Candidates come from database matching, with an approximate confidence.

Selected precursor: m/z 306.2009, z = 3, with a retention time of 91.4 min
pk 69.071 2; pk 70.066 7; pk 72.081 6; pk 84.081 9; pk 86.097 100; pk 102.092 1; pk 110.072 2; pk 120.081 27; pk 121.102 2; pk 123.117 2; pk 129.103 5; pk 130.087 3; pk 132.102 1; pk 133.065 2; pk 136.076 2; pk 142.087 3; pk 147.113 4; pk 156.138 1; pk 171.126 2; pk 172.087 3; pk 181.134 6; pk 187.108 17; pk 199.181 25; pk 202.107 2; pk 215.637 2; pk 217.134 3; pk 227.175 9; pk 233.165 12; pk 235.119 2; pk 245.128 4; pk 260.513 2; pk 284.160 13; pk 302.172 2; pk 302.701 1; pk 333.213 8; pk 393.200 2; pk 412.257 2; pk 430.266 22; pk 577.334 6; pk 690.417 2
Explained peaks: 147.113 [y(1)+]; 333.213 [y(2)+]; 430.266 [y(3)+]; 215.637 [y(3)++]; 577.334 [y(4)+]; 690.417 [y(5)+]; 227.175 [b(2)+]; 129.103 [y(1)-H2O+]; 130.087 [y(1)-NH3+]; 412.257 [y(3)-H2O+]; 199.181 [a(2)+]; 217.134 [internal FP-CO]; 245.128 [internal FP]; 284.160 [internal PK(cm)]; 70.066 [imm(P)]; 84.081 [imm(K-NH3)]; 86.097 [imm(L/I)]; 120.081 [imm(F)]
First choice: LILFPK(cm)K - 75%
Precursor neutral mass: 915.581 Da

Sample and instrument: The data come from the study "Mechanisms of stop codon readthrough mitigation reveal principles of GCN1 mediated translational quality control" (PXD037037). Organisms in this study: Caenorhabditis elegans and Homo sapiens. Peptides were generated by digestion with trypsin. The spectra come from Q Exactive HF, and fragmentation was by HCD.